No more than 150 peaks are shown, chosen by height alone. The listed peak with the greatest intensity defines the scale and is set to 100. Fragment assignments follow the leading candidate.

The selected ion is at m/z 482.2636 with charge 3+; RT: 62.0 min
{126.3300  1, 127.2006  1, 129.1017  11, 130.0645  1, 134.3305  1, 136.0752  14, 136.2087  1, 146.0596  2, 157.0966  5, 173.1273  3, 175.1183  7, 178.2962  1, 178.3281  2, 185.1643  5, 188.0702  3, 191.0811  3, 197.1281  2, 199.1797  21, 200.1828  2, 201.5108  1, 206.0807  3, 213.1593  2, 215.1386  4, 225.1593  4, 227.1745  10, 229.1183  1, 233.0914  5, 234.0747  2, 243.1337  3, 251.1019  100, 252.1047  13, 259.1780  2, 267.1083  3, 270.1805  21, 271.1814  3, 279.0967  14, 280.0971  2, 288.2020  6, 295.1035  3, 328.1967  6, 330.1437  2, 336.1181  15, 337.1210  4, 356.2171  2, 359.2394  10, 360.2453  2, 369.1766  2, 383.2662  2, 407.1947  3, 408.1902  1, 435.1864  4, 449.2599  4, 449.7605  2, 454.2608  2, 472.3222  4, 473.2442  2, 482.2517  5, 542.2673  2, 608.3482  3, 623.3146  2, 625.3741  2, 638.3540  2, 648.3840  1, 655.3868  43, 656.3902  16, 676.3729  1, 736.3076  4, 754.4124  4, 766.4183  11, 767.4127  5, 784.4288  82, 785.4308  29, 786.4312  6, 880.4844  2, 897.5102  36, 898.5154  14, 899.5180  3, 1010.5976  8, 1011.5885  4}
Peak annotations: 175.1183 is y1, 288.2020 is y2, 359.2394 is y3, 472.3222 is y4, 655.3868 is y7, 328.1967 is y7^2, 784.4288 is y8, 897.5102 is y9, 449.2599 is y9^2, 1010.5976 is y10, 279.0967 is b2, 336.1181 is b3, 435.1864 is b4, 638.3540 is y7-NH3, 766.4183 is y8-H2O, 880.4844 is y9-NH3, 251.1019 is a2, 407.1947 is a4, 129.1017 is int(GV-CO), 157.0966 is int(GV), 185.1643 is int(VL-CO), 199.1797 is int(LL-CO), 213.1593 is int(VL), 215.1386 is int(LE-CO), 227.1745 is int(LL), 243.1337 is int(LE), 270.1805 is int(GVL), 356.2171 is int(LLE), 369.1766 is int(LEGS[-18.0106]), 383.2662 is int(GVLL), 136.0752 is imm Y, 200.1828 is int(LL-CO) iso1, 252.1047 is a2 iso1, 271.1814 is int(GVL) iso1, 280.0971 is b2 iso1, 337.1210 is b3 iso1, 360.2453 is y3 iso1, 449.7605 is y9^2 iso1, 656.3902 is y7 iso1, 785.4308 is y8 iso1, 786.4312 is y8 iso2, 898.5154 is y9 iso1, 899.5180 is y9 iso2
Peptide call: DYGVLLEGS[-18.0106]GLALR [85%]
Mods: dehydration on S9; Formula: C65H105N17O20; Monoisotopic mass: 1443.7722 Da; Bonds covered: 10 of 13; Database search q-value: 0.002; From protein: Thioredoxin-dependent peroxide reductase, mitochondrial (PRDX3, P30048); Residues: 171-184; Protein's organism: Homo sapiens; Observed mass: 1443.769 Da; Residues the ladder does not order: D1-Y2, G8-G10

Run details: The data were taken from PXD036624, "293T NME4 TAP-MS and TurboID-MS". Organism of origin: Homo sapiens. The enzyme used for digestion was trypsin. Setup: Q Exactive HF, HCD.